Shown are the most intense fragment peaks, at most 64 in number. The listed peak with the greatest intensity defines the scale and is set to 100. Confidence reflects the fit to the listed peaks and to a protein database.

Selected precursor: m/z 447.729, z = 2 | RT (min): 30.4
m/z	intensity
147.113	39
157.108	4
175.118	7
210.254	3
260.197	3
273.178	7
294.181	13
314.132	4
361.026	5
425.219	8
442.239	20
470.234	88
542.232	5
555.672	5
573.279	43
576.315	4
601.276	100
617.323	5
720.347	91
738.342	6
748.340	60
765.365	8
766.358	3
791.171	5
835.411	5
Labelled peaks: y1 = 147.113, y2 = 294.181, y3 = 425.219, y6 = 738.342, b4 = 470.234, b5 = 601.276, b6 = 748.340, y6-H2O = 720.347, a4 = 442.239, a5 = 573.279, internal PSE = 314.132
Top hit: RPSEMFK - high, 95%
Mods: none | Theoretical neutral mass: 893.4429 Da | Matched intensity: 87% | Bond coverage: 4 of 6 | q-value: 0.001

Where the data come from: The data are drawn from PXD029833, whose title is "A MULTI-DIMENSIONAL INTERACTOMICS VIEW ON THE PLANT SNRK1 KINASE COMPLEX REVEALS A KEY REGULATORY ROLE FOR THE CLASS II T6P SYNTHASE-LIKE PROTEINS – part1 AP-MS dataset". Species sampled: Arabidopsis thaliana. Digestion of the proteins employed trypsin.